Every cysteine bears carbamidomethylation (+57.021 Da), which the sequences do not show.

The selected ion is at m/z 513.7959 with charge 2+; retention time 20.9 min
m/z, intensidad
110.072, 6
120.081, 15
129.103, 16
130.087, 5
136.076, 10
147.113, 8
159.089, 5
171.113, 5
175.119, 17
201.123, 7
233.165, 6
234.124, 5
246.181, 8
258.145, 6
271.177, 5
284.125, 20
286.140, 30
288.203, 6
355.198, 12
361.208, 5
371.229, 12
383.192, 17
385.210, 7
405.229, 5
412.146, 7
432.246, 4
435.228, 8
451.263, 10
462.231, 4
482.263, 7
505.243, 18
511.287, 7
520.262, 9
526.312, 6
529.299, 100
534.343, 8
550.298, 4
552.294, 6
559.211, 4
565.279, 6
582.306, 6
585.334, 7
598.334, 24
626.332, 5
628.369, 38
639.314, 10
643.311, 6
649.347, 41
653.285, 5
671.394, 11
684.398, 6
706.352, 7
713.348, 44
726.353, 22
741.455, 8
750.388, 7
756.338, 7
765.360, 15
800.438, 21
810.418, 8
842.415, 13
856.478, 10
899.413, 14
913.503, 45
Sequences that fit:
  LGDIVPADVK [almost certain, 99%]
PTMs: none
Chemical formula: C46H79N11O15
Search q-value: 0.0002
Protein match: Plasma membrane ATPase (PPAR00522_LOCUS13731, A0A7S0V2Q9)
Neutral mass: 1025.577 Da
Order not fixed by the main ion series: none
Explained peaks:
- 129.103: y1-H2O
- 130.087: y1-NH3
- 147.113: y1
- 171.113: b2
- 246.181: y2
- 258.145: a3
- 284.125: internal-PAD
- 286.140: b3
- 361.208: y3
- 371.229: y7²⁺
- 383.192: internal-VPAD
- 385.210: internal-GDIV
- 432.246: y4
- 511.287: y5-H2O
- 529.299: y5
- 628.369: y6
- 741.455: y7
- 856.478: y8
- 913.503: y9

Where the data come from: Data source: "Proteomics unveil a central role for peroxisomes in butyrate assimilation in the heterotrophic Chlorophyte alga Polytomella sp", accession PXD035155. The origin of the sample is Polytomella sp. SAG 198.80. Sample details: strain: SAG 198.80; material: cells; medium: HAP medium with acetate (1 gC/L); time: exponential growth phase. enzyme=trypsin. What were the spectra measured on? Q Exactive HF.